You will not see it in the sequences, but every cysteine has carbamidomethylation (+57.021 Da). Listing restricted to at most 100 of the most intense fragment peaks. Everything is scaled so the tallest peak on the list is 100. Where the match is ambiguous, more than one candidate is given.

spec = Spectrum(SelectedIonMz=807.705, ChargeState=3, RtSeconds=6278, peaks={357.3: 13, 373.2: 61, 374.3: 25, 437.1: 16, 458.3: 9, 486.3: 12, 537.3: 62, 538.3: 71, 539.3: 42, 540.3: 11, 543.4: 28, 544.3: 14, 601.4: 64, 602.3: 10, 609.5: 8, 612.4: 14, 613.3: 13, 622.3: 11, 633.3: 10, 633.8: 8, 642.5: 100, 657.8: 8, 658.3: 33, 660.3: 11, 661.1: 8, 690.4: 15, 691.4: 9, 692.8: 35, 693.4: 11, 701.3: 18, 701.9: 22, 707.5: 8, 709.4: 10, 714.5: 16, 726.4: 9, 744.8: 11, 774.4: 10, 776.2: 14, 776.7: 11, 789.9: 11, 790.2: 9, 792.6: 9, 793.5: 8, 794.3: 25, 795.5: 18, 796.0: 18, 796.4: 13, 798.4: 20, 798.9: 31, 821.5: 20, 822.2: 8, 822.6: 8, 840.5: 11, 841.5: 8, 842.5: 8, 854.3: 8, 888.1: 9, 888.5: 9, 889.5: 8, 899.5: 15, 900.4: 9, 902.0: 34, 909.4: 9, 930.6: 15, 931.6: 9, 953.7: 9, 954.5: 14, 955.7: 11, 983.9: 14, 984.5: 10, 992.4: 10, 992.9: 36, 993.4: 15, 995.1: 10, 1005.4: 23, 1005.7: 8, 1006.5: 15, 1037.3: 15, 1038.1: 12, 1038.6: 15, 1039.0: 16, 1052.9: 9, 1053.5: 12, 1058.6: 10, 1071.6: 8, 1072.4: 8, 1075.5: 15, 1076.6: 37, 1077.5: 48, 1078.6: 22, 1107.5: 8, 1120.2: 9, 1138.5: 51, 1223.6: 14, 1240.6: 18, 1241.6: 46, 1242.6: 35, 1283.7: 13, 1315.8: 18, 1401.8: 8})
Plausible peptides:
1. MSMSPEMDQTPQQDTLPFPLK (99%)
PTMs: none
Calculated mass: 2420.1062 Da
Bonds covered: 10 of 20
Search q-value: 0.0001
Species: Prymnesium parvum
Neutral mass: 2420.093 Da
Labelled peaks: {"y3": 357.3, "y5": 601.4, "y6": 714.5, "y8": 930.6, "y9": 1058.6, "y11": 1283.7, "y11^2": 642.5, "y12^2": 692.8, "y17^2": 992.9, "b4": 437.1, "b7": 794.3, "b8": 909.4, "b15^2": 854.3, "b7-18": 776.2, "b16-18^2": 902.0, "b10 or b20^2": 1138.5, "y5 isotope": 602.3, "y8 isotope": 931.6}

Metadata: Organism: Prymnesium parvum. Recorded for this sample: strain: 12B1; material: lyophilized cell pellet; extract: tryptic peptides (urea/SDS lysate). Protease for the digest: trypsin. MS/MS on Orbitrap Fusion, fragmentation by CID. Expect fragment mass errors of up to 0.5 m/z.